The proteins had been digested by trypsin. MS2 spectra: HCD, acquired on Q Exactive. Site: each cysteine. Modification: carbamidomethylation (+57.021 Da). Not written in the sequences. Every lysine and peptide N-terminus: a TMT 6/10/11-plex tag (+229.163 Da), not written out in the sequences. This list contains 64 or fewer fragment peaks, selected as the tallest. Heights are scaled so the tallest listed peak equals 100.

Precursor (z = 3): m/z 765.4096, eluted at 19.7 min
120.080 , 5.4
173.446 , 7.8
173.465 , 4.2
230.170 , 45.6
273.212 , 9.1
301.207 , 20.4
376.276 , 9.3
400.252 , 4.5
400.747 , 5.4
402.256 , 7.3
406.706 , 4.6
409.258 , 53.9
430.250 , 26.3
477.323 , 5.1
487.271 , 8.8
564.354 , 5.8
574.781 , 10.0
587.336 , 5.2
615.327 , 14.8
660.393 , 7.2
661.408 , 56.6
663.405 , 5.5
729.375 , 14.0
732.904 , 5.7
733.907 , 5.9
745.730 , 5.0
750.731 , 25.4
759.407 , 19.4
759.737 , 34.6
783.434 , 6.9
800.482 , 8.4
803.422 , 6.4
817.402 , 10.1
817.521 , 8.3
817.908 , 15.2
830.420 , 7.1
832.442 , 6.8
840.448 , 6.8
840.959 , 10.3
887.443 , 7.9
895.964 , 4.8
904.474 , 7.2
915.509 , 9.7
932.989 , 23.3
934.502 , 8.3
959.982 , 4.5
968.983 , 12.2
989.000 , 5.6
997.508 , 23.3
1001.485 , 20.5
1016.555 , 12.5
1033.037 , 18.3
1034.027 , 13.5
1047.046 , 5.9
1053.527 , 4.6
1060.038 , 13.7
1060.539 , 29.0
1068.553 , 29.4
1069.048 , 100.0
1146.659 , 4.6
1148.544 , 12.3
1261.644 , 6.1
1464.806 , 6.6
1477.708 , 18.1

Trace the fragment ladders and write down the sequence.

At charge 3+, a precursor m/z of 765.4096 gives a neutral mass of 2293.207 Da.

y ions in order from the C-terminus, measured from water plus a proton (19.018):
y1 376.276: +357.258 = K(+229.16)
y2 477.323: +101.047 = T
y3 564.354: +87.031 = S
y4 661.408: +97.054 = P
y? 1146.659: +485.251 = an open gap
y? 1464.806: +318.147 = an open gap
The gap from the last y ion to the whole peptide (MH+) is 829.41, which corresponds to an open gap

From the N-terminus, the b series, with one proton (1.007) as its origin:
b1 301.207: +300.200 = A with the terminal +229.16
b2 430.250: +129.043 = E
b3 487.271: +57.021 = G
b4 615.327: +128.056 = Q
b5 729.375: +114.048 = N
b6 830.420: +101.045 = T
b7 887.443: +57.023 = G
b8 1001.485: +114.042 = N
b9 1148.544: +147.059 = F
b10 1261.644: +113.100 = L/I
b12 1477.708: +216.064 = a gap that may be D + T, or E + S (this step gives no order)

Given the precursor mass, the b ion at 1477.708 and the y ion at 661.408 break bonds that are 156.11 apart: R

Together the steps give AEGQNTGNFL[216.064]RPSTK, with each open stretch written as its mass. Leu and Ile weigh the same, so both are written L.

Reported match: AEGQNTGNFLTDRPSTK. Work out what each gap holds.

The gap of 216.064 is TD, calculated 216.075.
Whole peptide: calculated 2293.207 Da, measured 2293.207.

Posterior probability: 90%
Alternatives: AEGQNTGNFITDRPSTK - 10%
Assigned peaks, taking the likeliest candidate:
661.41  y4
409.26  y5^2
230.17  whole tag
759.74  prec-17^3
430.25  b2
932.99  y15^2
997.51  y16^2
1001.49  b8
301.21  b1
759.41  prec-18^3
1477.71  b12
817.91  b13^2+i
615.33  b4
729.38  b5
1016.56  y7-17
1148.54  b9
817.40  b13^2
915.51  y6-17
376.28  y1
273.21  a1
487.27  b3
800.48  y5-17
887.44  b7
402.26  a2
904.47  y14^2
830.42  b6
783.43  y12^2
840.45  y13^2
1464.81  y11
1261.64  b10
564.35  y3
732.90  y11^2
989.00  y16-17^2
120.08  immonium F
400.75  y5-17^2
587.34  a4
477.32  y2
895.96  y14-17^2
1146.66  y8
400.25  y5-18^2
959.98  b16^2